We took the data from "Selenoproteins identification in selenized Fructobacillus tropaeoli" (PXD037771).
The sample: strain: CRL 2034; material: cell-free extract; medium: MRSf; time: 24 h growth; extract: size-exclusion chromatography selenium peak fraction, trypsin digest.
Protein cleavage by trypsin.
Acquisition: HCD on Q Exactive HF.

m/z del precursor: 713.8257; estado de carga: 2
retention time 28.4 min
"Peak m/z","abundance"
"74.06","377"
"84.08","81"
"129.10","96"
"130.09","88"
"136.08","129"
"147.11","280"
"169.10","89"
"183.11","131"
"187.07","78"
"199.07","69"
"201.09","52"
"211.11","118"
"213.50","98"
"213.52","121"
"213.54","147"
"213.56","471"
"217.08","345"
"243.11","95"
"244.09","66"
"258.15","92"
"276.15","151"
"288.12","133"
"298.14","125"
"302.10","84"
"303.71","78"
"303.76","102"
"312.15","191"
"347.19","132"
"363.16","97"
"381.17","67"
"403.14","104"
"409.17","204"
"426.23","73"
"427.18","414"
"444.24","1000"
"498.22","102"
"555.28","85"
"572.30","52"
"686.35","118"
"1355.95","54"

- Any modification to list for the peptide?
  Yes - cyclisation to pyroglutamate on the N-terminus.

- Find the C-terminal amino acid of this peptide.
  Lysine, K.

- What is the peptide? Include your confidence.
  [Gln->pyro-Glu]-QVTDADQNQPAEK 99%

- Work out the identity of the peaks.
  [(147.11, "y1+"), (276.15, "y2+"), (347.19, "y3+"), (444.24, "y4+"), (572.30, "y5+"), (686.35, "y6+"), (211.11, "b2+"), (312.15, "b3+"), (427.18, "b4+"), (498.22, "b5+"), (129.10, "y1-H2O+"), (130.09, "y1-NH3+"), (258.15, "y2-H2O+"), (426.23, "y4-H2O+"), (555.28, "y5-NH3+"), (409.17, "b4-H2O+"), (183.11, "a2+"), (169.10, "int(PA)"), (187.07, "int(DA)"), (199.07, "int(TD-H2O)"), (201.09, "int(AE)"), (217.08, "int(TD)"), (243.11, "int(QN)"), (244.09, "int(DQ)"), (288.12, "int(TDA)"), (298.14, "int(PAE)"), (302.10, "int(DAD)"), (403.14, "int(TDAD)"), (74.06, "imm T"), (84.08, "imm K-NH3")]

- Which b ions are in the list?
  b2, b3, b4 and b5.

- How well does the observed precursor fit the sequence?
  Calculation gives m/z 713.8259, hence an error of -0.2 ppm.

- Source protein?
  Signal recognition particle receptor FtsY (ftsY, A0A3F3HDJ5), residues 37 to 49.